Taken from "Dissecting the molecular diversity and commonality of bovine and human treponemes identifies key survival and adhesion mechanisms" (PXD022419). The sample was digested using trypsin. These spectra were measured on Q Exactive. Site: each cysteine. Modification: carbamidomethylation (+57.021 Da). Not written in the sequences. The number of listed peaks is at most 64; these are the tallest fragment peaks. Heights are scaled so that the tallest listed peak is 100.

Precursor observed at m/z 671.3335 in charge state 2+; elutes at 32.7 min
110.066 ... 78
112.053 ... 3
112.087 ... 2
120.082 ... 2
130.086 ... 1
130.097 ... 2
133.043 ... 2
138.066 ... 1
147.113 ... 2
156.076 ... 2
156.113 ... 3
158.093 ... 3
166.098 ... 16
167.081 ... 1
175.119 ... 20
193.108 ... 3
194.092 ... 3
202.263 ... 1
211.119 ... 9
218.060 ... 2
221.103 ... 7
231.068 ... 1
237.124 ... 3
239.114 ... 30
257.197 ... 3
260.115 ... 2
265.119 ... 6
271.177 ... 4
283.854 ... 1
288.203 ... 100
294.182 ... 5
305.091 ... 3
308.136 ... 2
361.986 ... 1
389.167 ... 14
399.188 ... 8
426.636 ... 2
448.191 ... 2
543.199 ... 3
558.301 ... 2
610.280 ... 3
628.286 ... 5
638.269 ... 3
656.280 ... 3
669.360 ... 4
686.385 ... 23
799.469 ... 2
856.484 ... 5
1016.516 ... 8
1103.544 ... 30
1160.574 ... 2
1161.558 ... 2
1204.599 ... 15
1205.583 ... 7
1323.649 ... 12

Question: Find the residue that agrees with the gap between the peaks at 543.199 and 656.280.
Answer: Spacing 113.081 -> leucine or isoleucine (L/I), residue mass 113.084.

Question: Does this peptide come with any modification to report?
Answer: No modification to report.

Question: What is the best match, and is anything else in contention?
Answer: HTSCGIPSVDIR, very strong, 99%

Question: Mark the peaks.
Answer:
112.087: imm(R-NH3)
133.043: imm(C(cam))
158.093: y1-NH3
175.119: y1
211.119: a2
218.060: internal CG
221.103: b2-H2O
239.114: b2
271.177: y2-NH3
288.203: y2
305.091: internal SCG
308.136: b3-H2O
399.188: internal PSVD
543.199: b5
628.286: a6
638.269: b6-H2O
656.280: b6
669.360: y6-NH3
686.385: y6
799.469: y7
856.484: y8
1016.516: y9
1103.544: y10
1204.599: y11

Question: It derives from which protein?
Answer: Hsp20/alpha crystallin (TPE_1460, S5ZUS9, Treponema pedis), residues 35 to 46.

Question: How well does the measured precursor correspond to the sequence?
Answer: The m/z calculates to 671.3326, so the error is +1.3 ppm.